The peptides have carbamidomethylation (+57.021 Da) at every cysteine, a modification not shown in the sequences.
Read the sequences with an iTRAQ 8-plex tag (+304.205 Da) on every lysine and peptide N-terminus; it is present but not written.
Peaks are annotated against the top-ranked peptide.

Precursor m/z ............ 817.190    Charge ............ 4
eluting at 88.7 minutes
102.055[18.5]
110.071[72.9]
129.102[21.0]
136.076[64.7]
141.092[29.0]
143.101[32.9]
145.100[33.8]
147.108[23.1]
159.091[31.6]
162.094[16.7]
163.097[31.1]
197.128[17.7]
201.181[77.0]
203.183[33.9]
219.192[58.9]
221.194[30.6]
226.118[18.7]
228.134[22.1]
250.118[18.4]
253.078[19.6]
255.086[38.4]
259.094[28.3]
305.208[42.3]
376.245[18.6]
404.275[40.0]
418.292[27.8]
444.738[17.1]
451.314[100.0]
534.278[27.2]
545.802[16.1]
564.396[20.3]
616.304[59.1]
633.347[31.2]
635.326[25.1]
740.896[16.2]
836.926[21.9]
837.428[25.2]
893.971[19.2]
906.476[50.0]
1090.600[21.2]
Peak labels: immonium Y at 136.08 | y6 at 616.30 | b7 at 906.48 | tag ion at 305.21 | b3 at 534.28 | y12²⁺ M+1 at 837.43 | b4 at 635.33 | y12²⁺ at 836.93 | b9 at 1090.60 | immonium E at 102.06
Top hit: GGN[Deamidated]TLTGLALNYIFENSFKPEAGSR (85%); or another sequence or form (15%)
Chemical formula: C132[13C]14H229N37[15N]2O45 | Share of listed intensity explained: 27% | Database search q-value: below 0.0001 | Species: Homo sapiens | Residues whose order the peaks leave open: G1-N3, L5-G7, L8-A9, L10-I13, F14-K19, P20-R25

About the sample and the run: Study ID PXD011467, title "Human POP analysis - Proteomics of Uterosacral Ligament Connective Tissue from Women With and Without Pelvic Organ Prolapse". In terms of species, the sample is from Homo sapiens. Sample details: material: uterosacral ligament connective tissue. The enzyme used for digestion was trypsin. The instrument was Q Exactive.